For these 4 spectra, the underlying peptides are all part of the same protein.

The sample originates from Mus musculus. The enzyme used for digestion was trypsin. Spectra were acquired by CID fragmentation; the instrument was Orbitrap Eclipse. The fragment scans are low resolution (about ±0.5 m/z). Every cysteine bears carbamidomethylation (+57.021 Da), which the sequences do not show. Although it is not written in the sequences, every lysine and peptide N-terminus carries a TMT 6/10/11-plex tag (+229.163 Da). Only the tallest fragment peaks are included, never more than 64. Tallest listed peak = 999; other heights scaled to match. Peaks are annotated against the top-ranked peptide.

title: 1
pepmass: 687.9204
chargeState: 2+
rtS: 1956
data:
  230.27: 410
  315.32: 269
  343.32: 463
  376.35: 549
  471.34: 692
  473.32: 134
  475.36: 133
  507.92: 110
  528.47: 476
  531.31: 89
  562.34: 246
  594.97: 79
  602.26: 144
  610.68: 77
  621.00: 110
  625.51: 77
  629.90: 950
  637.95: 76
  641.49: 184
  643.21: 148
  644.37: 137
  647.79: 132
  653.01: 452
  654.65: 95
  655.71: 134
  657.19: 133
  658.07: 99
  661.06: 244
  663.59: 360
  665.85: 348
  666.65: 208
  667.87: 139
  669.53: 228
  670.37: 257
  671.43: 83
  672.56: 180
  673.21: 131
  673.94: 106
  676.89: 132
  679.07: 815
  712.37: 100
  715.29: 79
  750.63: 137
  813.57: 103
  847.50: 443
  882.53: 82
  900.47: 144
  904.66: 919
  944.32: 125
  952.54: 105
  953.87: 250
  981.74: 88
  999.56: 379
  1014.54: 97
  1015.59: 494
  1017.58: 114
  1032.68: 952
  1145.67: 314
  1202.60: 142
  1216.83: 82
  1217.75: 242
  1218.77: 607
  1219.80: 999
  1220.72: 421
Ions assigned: y1 at 376.35 | y2 at 475.36 | y3 at 562.34 | y4 at 663.59 | y5 at 750.63 | y6 at 847.50 | y7 at 904.66 | y8 at 1032.68 | b1 at 343.32 | b2 at 471.34 | b3 at 528.47 | b4 at 625.51 | b5 at 712.37 | b6 at 813.57 | b7 at 900.47 | b8 at 999.56 | b7-18 at 882.53 | b8-18 at 981.74 | a1 at 315.32 | precursor-18^2+ at 679.07
Sequences that fit:
#1 IQGPSTSVK - 99%

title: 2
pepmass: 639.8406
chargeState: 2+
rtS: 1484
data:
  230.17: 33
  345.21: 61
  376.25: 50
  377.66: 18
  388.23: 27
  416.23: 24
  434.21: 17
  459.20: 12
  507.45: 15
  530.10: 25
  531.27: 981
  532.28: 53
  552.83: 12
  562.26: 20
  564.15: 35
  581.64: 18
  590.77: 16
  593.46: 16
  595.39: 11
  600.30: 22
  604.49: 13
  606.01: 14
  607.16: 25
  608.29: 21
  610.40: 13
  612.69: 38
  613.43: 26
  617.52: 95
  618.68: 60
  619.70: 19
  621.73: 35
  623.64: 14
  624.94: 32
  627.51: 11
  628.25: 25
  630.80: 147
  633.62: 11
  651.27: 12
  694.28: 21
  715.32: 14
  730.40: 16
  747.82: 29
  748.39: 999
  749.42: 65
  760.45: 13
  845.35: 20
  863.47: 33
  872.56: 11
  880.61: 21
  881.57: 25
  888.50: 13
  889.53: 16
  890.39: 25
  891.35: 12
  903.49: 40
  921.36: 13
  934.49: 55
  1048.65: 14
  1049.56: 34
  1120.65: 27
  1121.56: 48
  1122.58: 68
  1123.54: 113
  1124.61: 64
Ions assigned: y1 at 376.25 | y5 at 748.39 | y6 at 863.47 | y7 at 934.49 | b1 at 345.21 | b2 at 416.23 | b3 at 531.27 | b4 at 628.25 | b7 at 903.49 | a2 at 388.23 | a4 at 600.30 | precursor-18^2+ at 630.80 | b3 M+1 at 532.28 | y5 M+1 at 749.42
Sequences that fit:
#1 DADPSGMK - 99%

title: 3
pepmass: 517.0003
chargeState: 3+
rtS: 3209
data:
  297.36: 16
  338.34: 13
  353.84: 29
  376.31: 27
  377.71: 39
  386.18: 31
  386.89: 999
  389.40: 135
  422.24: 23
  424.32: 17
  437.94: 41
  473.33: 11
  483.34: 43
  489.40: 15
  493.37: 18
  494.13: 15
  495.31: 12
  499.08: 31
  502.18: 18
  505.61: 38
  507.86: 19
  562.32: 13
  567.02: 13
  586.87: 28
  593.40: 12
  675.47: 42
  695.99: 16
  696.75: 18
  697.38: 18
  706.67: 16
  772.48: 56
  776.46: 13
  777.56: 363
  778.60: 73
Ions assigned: y1 at 376.31 | y4 at 675.47 | y5 at 772.48 | y5^2+ at 386.89 | y6^2+ at 422.24 | b4^2+ at 353.84 | b5 at 777.56 | b5^2+ at 389.40 | b6^2+ at 437.94 | b5 M+1 at 778.60
Sequences that fit:
#1 LLHLAPPTTK - 99%

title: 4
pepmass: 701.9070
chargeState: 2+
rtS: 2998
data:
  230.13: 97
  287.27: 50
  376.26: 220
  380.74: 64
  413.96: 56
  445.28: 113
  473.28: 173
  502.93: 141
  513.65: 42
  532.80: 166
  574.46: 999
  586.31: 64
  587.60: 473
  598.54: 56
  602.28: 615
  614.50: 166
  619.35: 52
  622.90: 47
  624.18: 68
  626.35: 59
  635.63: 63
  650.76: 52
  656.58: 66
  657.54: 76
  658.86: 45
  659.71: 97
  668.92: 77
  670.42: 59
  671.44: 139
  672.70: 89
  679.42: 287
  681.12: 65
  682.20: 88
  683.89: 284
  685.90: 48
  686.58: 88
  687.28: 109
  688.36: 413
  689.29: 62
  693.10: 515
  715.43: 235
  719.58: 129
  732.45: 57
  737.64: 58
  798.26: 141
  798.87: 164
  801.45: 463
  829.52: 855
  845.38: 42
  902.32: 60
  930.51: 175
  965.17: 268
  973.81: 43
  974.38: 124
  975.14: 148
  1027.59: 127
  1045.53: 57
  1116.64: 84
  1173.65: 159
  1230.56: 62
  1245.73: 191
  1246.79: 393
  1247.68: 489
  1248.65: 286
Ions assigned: y1 at 376.26 | y3 at 574.46 | y4 at 688.36 | y5 at 801.45 | y6 at 930.51 | y7 at 1116.64 | b1 at 287.27 | b2 at 473.28 | b3 at 602.28 | b4 at 715.43 | b5 at 829.52 | b7 at 1027.59 | y4-18 at 670.42 | y4-17 at 671.44 | a2 at 445.28 | precursor-18^2+ at 693.10 | y4 M+1 at 689.29
Sequences that fit:
#1 GWEINPTK - 99%

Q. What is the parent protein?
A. Pro-Pol-dUTPase polyprotein (pro-pol-dUTPase, V9H0W7).

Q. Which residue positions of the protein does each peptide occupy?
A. GWEINPTK (341-348), IQGPSTSVK (349-357), LLHLAPPTTK (378-387), DADPSGMK (1128-1135).

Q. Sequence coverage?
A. They account for 35 of the protein's 1182 residues (3%).